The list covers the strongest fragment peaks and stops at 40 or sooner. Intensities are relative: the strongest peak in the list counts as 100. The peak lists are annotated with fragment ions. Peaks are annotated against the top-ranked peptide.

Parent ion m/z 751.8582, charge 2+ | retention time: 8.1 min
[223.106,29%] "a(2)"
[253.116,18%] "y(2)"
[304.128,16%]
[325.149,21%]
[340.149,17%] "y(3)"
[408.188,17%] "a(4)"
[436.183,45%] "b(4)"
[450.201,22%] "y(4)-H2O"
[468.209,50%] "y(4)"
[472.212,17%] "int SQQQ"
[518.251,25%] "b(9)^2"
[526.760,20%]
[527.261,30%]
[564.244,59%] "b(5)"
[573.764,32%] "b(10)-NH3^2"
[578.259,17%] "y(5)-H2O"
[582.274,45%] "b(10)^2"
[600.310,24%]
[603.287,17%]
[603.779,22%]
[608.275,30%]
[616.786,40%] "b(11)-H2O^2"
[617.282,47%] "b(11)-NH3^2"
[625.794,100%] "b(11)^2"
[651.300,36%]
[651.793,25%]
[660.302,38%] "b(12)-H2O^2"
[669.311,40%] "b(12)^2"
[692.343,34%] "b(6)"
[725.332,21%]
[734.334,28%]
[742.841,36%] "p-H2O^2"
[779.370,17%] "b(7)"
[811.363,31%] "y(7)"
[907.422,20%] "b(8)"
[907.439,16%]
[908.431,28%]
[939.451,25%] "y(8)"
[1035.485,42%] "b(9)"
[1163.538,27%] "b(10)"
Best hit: SYGQQKSQQQSSF, 90%
Formula: C63H95N19O24
Theoretical neutral mass: 1501.6797 Da
Error: +14.7 ppm
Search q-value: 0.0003
Neutral mass: 1501.702 Da
Residues whose order the peaks leave open: S1-Q4

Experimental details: The material is from Mus musculus. Sample details: material: muscle; extract: endogenous peptide extract. Peptides analyzed as is, no protease digest. Instrument used: timsTOF HT.